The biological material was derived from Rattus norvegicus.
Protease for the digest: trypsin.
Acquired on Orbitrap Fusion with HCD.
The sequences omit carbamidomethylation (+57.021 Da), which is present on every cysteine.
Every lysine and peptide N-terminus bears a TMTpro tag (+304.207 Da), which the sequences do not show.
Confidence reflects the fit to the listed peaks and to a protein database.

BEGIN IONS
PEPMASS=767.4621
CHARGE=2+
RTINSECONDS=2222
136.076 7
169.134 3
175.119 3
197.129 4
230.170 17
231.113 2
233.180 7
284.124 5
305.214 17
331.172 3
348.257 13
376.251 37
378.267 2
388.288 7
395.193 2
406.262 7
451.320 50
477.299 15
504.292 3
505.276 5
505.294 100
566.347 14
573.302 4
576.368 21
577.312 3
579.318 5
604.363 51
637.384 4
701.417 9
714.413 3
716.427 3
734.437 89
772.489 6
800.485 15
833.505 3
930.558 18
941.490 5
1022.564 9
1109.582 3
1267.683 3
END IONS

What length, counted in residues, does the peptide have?
Length: 9 residues.

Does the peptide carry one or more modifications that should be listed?
No, nothing to report.

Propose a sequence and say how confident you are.
AEVPVPADK (very high, 99%)

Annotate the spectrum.
505.294 (b2) | 734.437 (y4) | 604.363 (b3) | 451.320 (y1) | 376.251 (b1) | 576.368 (a3) | 930.558 (y6) | 305.214 (tag ion) | 800.485 (b5) | 477.299 (a2) | 566.347 (y2) | 348.257 (a1) | 701.417 (b4) | 772.489 (a5) | 284.124 (internal-PAD) | 197.129 (internal-VP) | 637.384 (y3) | 716.427 (y4-H2O) | 833.505 (y5) | 169.134 (internal-VP-CO)

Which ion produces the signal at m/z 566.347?
At m/z 566.347 the ion is y2, which denotes the last 2 residues (DK), charge 1+.

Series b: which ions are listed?
b1, b2, b3, b4 and b5.

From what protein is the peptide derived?
Angel homolog 2 (Angel2, F1LT13), residues 432 to 440.